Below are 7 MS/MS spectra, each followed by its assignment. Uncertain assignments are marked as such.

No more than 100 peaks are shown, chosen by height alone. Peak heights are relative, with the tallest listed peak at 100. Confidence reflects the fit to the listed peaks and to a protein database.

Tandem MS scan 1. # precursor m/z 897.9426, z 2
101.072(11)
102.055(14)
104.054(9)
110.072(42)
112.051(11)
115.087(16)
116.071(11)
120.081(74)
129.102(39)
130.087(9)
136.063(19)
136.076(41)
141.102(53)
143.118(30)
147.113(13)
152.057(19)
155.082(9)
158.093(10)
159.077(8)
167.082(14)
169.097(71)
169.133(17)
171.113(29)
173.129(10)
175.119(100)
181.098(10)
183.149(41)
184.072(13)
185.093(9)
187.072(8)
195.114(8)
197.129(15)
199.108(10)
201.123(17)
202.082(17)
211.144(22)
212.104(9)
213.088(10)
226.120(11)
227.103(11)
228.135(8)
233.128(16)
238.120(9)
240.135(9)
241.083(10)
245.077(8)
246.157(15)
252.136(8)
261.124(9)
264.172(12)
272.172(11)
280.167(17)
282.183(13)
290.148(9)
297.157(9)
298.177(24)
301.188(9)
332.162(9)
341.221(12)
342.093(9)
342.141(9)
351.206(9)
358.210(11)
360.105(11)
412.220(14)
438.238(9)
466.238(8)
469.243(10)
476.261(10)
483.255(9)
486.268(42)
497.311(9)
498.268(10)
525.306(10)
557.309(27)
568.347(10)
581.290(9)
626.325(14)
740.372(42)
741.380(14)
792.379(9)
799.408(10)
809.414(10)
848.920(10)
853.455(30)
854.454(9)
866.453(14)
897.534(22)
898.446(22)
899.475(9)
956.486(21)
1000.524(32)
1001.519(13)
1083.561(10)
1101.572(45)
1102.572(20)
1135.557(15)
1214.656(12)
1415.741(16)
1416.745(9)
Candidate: APLSNLTFINS(ph)APVDR (confident)
Peak annotations: y1 = 175.119, imm F = 120.081, b2 = 169.097, a2 = 141.102, y10-98 = 1101.572, y4 = 486.268, y7-98 = 740.372, y9-98 = 1000.524, y8-98 = 853.455, y5 = 557.309, int(PLS) = 298.177, y10-98 M+1 = 1102.572, int(PLS-18) = 280.167, y13-98 = 1415.741, int(PLSN) = 412.220, y6-98 = 626.325, y7-98 M+1 = 741.380, y9-98 M+1 = 1001.519, b3 = 282.183, y11-98 = 1214.656, b3-18 = 264.172, int(PLSNL) = 525.306, y1-17 = 158.093, y4-17 = 469.243, y2 = 290.148, b4-18 = 351.206, b5 = 483.255, y13-98 M+1 = 1416.745, y8-98 M+1 = 854.454, b5-17 = 466.238

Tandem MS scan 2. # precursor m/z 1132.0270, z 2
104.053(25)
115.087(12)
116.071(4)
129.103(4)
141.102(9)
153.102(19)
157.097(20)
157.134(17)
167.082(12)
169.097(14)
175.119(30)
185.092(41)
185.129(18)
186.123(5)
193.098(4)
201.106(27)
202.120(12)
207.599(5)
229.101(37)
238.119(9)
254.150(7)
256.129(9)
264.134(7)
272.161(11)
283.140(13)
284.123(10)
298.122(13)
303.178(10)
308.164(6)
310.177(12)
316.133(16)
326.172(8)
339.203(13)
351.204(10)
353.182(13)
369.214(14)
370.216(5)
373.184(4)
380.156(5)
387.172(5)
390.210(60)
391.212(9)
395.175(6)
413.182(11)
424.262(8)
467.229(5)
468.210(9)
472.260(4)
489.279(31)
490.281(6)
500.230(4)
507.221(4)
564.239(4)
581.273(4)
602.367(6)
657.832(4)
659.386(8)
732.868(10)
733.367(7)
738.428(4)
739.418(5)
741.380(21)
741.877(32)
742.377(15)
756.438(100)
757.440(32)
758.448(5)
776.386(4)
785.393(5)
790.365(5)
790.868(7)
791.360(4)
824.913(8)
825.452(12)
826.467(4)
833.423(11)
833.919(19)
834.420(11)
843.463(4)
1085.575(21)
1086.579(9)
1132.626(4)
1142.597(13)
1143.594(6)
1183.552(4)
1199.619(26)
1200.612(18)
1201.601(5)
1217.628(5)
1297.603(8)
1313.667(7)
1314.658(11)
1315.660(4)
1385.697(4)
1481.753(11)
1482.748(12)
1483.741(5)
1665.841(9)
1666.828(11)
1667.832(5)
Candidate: AISPMPSPANGGPYS(ph)PGLVSQR (confident)
Peak annotations: y7 = 756.438, y3 = 390.210, int(SP) = 185.092, int(PM) = 229.101, y15-98^2 M+1 = 741.877, y7 M+1 = 757.440, y4 = 489.279, y1 = 175.119, int(PM-28) = 201.106, y12-98 = 1199.619, imm M = 104.053, y15-98^2 = 741.380, y10-98 = 1085.575, int(SP-28) = 157.097, y17-98^2 M+1 = 833.919, y12-98 M+1 = 1200.612, b2 = 185.129, a2 = 157.134, int(SPM) = 316.133, y15-98^2 M+2 = 742.377, int(PA) = 169.097, b4 = 369.214, int(PAN) = 283.140, y11-98 = 1142.597, int(SPM-18) = 298.122, int(PSPA) = 353.182, int(SP-18) = 167.082, y8-98 = 825.452, y15-98 M+1 = 1482.748, b3 = 272.161, y17-98^2 = 833.423, y17-98^2 M+2 = 834.420, y15-98 = 1481.753, y2 = 303.178, b4-18 = 351.204, int(SPA-18) = 238.119, y10-98 M+1 = 1086.579, y17-98 = 1665.841, int(SPA) = 256.129, int(PA-28) = 141.102, y3 M+1 = 391.212, y6 = 659.386, y12 = 1297.603, b3-18 = 254.150, y15^2 M+1 = 790.868, y13-98 = 1313.667, y4 M+1 = 490.281, y11-98 M+1 = 1143.594, y5 = 602.367, y15-98 M+2 = 1483.741, y15^2 = 790.365, y7 M+2 = 758.448, y7-17 = 739.418, b4 M+1 = 370.216, int(PSPAN) = 467.229, y7-18 = 738.428, y10 = 1183.552, y3-17 = 373.184, int(PMPSPA) = 581.273

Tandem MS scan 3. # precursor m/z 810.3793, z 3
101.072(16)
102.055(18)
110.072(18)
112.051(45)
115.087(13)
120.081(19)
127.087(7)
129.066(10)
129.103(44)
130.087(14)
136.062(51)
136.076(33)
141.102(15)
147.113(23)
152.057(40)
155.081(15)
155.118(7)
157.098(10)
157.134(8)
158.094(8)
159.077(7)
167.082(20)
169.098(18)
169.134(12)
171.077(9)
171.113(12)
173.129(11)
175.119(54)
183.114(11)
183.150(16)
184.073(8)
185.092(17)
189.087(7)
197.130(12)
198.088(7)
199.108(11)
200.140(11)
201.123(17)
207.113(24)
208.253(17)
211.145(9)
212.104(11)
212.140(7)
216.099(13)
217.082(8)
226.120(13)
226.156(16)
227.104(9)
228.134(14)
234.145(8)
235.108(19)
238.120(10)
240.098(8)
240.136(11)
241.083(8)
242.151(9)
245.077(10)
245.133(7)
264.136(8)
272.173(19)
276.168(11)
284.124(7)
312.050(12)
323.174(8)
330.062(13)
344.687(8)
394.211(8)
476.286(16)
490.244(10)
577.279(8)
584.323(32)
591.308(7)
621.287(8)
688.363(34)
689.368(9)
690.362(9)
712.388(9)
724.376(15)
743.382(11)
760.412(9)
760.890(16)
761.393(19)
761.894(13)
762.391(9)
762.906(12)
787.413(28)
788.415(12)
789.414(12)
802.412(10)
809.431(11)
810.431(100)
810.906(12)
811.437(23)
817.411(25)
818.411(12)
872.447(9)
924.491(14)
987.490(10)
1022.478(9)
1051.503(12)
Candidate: KPS(ph)IAPSTTSTNLDM(ox)TPDSLTR (leaning)
Peak annotations: y1 = 175.119, y6 = 688.363, b2 = 226.156, y4 = 476.286, y7 = 789.414, y2 = 276.168, y6 M+1 = 689.368, y8-64 = 872.447, b5 = 577.279, y6^2 = 344.687, y1-17 = 158.094, y5 = 591.308

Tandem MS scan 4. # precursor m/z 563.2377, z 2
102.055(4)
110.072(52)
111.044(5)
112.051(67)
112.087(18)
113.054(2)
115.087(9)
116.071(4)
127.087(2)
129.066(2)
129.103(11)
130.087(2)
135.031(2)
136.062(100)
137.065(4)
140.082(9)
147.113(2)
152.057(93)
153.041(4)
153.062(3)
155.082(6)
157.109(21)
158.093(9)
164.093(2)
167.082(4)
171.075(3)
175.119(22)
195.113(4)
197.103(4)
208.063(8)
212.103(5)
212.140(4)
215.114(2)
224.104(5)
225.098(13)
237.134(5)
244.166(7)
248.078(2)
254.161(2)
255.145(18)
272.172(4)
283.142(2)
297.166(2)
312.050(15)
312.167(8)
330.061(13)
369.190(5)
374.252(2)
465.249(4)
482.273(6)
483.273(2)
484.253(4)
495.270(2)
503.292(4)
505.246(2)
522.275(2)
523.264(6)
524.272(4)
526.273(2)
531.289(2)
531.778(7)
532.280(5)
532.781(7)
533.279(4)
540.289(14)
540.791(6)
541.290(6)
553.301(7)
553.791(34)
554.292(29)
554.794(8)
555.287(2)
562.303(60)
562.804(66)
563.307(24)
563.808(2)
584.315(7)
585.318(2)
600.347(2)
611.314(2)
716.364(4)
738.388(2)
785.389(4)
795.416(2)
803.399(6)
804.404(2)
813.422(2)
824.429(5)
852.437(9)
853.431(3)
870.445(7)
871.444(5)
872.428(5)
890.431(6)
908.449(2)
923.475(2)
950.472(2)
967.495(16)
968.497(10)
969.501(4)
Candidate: HSS(ph)SSGSLAGR (tentative) or HSSS(ph)SGSLAGR (tentative)
Localization is not certain.
Peak annotations for the leading candidate: imm H = 110.072, y1 = 175.119, y1-18 = 157.109, imm R-17 = 112.087, b2 = 225.098, y1-17 = 158.093, y10-98 = 890.431, y9-98 = 803.399, a2 = 197.103, y8-18 = 716.364, y5 = 503.292, y2-17 = 215.114, y9-98 M+1 = 804.404

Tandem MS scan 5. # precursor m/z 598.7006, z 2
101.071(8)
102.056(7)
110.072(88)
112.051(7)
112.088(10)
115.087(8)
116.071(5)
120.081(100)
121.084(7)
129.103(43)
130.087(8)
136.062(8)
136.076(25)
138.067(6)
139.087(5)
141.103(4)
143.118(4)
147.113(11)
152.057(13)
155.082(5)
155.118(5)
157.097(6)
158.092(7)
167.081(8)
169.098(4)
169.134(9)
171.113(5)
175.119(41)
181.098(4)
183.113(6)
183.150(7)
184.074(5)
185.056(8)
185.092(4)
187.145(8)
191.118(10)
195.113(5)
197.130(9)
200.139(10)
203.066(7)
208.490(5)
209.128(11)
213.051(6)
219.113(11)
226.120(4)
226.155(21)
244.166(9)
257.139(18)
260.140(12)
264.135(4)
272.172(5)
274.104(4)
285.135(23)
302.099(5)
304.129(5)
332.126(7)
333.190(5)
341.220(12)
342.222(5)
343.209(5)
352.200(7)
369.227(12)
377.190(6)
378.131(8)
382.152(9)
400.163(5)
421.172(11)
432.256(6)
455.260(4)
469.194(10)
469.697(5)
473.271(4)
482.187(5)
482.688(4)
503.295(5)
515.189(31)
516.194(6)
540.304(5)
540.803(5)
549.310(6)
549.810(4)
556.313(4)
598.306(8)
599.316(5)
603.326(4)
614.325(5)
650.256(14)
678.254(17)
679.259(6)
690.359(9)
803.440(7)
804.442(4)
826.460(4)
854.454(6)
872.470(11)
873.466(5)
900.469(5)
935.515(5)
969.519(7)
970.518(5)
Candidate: HFDDYFS(ph)DA (confident)
Peak annotations: imm F = 120.081, imm H = 110.072, b4 = 515.189, imm Y = 136.076, b2 = 285.135, a2 = 257.139, b5 = 678.254, a5 = 650.256, y4-98 = 421.172, b3-18 = 382.152, int(FDD) = 378.131, imm F M+1 = 121.084, b4 M+1 = 516.194, b5 M+1 = 679.259, b3 = 400.163, y3-98 = 274.104

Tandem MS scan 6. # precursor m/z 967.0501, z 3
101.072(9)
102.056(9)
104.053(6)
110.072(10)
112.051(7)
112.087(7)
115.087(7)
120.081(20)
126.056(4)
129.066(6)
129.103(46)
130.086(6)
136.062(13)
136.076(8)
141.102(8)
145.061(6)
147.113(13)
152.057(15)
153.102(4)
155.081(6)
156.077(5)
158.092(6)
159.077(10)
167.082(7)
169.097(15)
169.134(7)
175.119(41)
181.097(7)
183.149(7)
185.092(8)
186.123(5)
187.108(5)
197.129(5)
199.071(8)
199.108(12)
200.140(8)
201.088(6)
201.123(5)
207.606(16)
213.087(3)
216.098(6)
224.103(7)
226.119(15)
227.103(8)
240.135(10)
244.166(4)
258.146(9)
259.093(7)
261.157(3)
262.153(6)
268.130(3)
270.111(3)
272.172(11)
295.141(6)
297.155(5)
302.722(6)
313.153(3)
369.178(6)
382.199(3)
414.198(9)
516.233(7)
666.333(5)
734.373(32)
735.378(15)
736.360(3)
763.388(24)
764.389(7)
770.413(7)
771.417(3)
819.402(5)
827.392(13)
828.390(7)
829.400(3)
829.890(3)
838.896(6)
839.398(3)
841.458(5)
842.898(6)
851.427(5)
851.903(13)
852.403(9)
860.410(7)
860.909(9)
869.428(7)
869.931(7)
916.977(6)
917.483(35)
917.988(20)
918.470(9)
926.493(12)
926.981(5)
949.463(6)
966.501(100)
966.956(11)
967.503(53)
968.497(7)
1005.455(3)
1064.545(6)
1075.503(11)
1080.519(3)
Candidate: SGVSEDGDEQDRDPSTS(ph)TEPM(ox)FNFR (doubtful) or SGVSEDGDEQDRDPS(ph)TSTEPM(ox)FNFR (doubtful) or SGVSEDGDEQDRDPSTST(ph)EPM(ox)FNFR (doubtful) or SGVS(ph)EDGDEQDRDPSTSTEPM(ox)FNFR (doubtful)
Localization is not certain.
Peak annotations for the leading candidate: y1 = 175.119, y6-64 = 763.388, imm F = 120.081, b3-18 = 226.119, y6 = 827.392, imm E = 102.056, y6^2 = 414.198, imm Q = 101.072, y6-64 M+1 = 764.389, imm R-17 = 112.087, y6 M+1 = 828.390, y1-17 = 158.092, imm M = 104.053, b2 = 145.061, b4-18 = 313.153, y6 M+2 = 829.400, y6-64^2 = 382.199

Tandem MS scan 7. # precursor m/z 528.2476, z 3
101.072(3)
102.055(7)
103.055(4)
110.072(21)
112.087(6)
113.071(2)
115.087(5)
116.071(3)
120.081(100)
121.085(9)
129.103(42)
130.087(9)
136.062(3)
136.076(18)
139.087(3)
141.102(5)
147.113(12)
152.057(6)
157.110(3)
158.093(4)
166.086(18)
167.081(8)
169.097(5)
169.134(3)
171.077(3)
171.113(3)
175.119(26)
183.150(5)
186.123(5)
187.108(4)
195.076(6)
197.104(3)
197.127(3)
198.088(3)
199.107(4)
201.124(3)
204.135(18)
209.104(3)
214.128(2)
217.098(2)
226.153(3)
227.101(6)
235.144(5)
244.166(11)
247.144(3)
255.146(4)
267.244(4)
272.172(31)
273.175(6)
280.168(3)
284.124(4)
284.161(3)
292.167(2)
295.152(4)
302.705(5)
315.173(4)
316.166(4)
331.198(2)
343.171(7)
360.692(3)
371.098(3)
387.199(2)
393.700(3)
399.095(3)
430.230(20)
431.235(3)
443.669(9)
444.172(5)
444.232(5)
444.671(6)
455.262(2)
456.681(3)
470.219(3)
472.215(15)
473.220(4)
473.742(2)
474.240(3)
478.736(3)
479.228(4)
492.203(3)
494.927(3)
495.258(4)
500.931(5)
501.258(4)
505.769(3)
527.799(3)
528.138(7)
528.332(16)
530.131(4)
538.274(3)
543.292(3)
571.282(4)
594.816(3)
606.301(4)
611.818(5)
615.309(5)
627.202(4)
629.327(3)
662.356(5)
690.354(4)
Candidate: KYTSQS(ph)HAAVPEGK (tentative) or KY(ph)TSQSHAAVPEGK (doubtful) or KYTS(ph)QSHAAVPEGK (doubtful) or KYT(ph)SQSHAAVPEGK (doubtful)
Localization is not certain.
Peak annotations for the leading candidate: y1-18 = 129.103, imm H = 110.072, y4 = 430.230, imm Y = 136.076, y2 = 204.135, y1 = 147.113, y1-17 = 130.087, imm E = 102.055, y2-18 = 186.123, y2-17 = 187.108, y4 M+1 = 431.235, b7^2 = 456.681, b8^2 = 492.203, imm Q = 101.072, b9-98^2 = 478.736, b2 = 292.167

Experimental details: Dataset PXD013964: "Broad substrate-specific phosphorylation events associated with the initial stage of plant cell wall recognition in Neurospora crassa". The origin of the sample is Neurospora crassa. Digestion was done with trypsin. Measured on Q Exactive.